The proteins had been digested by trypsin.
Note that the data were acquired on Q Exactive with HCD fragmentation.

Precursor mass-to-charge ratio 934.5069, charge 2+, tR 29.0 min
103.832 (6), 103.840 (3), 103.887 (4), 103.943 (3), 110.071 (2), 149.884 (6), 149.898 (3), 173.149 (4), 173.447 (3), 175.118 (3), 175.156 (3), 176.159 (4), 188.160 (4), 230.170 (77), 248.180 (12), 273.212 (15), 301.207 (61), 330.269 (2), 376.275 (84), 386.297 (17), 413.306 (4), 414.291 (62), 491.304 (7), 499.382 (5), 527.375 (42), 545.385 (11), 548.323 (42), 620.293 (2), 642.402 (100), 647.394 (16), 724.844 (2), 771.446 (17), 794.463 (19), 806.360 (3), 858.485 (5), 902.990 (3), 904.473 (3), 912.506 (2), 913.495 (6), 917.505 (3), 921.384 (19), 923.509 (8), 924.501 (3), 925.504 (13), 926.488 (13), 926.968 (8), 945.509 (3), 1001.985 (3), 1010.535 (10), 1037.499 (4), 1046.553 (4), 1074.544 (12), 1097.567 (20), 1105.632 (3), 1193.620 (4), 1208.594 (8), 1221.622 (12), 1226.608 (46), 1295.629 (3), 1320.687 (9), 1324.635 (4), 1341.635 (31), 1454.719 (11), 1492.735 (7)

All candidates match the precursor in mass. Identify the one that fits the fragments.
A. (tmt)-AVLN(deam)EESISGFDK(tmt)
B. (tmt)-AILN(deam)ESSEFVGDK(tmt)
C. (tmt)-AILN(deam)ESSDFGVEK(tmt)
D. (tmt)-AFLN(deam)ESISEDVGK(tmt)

Final answer: B, (tmt)-AILN(deam)ESSEFVGDK(tmt). Compare the matched b and y ions: 4 for A, 22 for B, 15 for C and 5 for D.

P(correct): 99%
Assigned peaks: {"376.28": "y1+", "491.30": "y2+", "548.32": "y3+", "647.39": "y4+", "794.46": "y5+", "923.51": "y6+", "1010.54": "y7+", "1097.57": "y8+", "1226.61": "y9+", "1341.64": "y10+", "1454.72": "y11+", "301.21": "b1+", "414.29": "b2+", "527.38": "b3+", "642.40": "b4+", "771.45": "b5+", "858.49": "b6+", "945.51": "b7+", "1074.54": "b8+", "1221.62": "b9+", "1320.69": "b10+", "1492.74": "b12+", "1208.59": "y9-H2O+", "273.21": "a1+", "386.30": "a2+", "499.38": "a3+", "1046.55": "a8+", "1193.62": "a9+", "925.50": "parent-H2O++", "230.17": "intact tag"}